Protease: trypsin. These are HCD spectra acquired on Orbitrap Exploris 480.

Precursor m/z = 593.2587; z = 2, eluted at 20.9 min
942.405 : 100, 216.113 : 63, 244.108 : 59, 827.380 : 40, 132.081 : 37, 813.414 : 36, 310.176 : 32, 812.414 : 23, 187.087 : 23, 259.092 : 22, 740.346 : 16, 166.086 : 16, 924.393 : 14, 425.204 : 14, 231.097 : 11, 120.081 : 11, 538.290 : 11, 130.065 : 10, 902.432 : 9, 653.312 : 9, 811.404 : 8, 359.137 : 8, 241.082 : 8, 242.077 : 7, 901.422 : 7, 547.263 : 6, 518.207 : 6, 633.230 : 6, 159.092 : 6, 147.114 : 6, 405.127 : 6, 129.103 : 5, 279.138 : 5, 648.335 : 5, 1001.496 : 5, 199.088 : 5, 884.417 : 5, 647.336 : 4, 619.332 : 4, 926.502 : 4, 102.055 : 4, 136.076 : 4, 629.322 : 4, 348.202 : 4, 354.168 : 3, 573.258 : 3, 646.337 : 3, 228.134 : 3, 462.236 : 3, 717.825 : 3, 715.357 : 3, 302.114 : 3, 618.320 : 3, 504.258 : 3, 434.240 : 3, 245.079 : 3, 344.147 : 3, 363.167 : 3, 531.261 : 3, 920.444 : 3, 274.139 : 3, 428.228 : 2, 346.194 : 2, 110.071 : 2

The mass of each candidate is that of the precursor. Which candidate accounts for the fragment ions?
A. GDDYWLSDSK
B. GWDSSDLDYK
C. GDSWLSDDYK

B

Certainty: 99%
Annotated peaks:
* 147.11 = y1
* 310.18 = y2
* 425.20 = y3
* 538.29 = y4
* 653.31 = y5
* 740.35 = y6
* 827.38 = y7
* 942.41 = y8
* 244.11 = b2
* 359.14 = b3
* 129.10 = y1-H2O
* 924.39 = y8-H2O
* 216.11 = a2
* 302.11 = internal WD
* 344.15 = internal DLD
* 405.13 = internal DSSD
* 136.08 = immonium Y
* 159.09 = immonium W